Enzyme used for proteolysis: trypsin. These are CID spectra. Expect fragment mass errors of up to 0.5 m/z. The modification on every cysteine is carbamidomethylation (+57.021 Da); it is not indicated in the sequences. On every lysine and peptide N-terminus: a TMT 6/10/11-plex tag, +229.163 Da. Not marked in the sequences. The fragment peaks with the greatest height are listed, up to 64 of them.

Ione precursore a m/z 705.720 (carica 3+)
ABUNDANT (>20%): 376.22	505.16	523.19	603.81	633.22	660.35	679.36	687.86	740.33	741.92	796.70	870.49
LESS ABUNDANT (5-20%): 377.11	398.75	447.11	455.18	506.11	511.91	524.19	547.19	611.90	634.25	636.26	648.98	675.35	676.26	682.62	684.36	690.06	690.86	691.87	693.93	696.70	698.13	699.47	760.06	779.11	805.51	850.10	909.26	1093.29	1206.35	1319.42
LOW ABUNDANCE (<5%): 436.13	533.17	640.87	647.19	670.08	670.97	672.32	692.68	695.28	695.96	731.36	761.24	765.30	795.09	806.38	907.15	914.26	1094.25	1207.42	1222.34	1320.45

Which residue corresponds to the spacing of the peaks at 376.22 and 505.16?
The observed gap, 128.94, agrees with the residue mass of glutamate (E), 129.04.

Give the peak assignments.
[(376.22, "y1"), (377.11, "y1 iso1"), (398.75, "y4(2+)"), (455.18, "y5(2+)"), (505.16, "y2"), (506.11, "y2 iso1"), (511.91, "y6(2+)"), (547.19, "b7(2+)"), (603.81, "b8(2+)"), (633.22, "y3"), (634.25, "y3 iso1"), (660.35, "b9(2+)"), (741.92, "b10(2+)"), (765.30, "y10(2+)"), (796.70, "b11-18(2+) or y4"), (850.10, "b5"), (870.49, "b12(2+)"), (907.15, "b6"), (909.26, "y5"), (1093.29, "b7"), (1094.25, "b7 iso1"), (1206.35, "b8"), (1207.42, "b8 iso1"), (1319.42, "b9"), (1320.45, "b9 iso1")]

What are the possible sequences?
DLQTYGWLLYQEK (near certain)

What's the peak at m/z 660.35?
That peak, m/z 660.35, is b9(2+): the first 9 residues (DLQTYGWLL), charge 2+.

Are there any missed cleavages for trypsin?
None.

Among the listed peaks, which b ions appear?
b5, b6, b7, b8, b9, b10 and b12.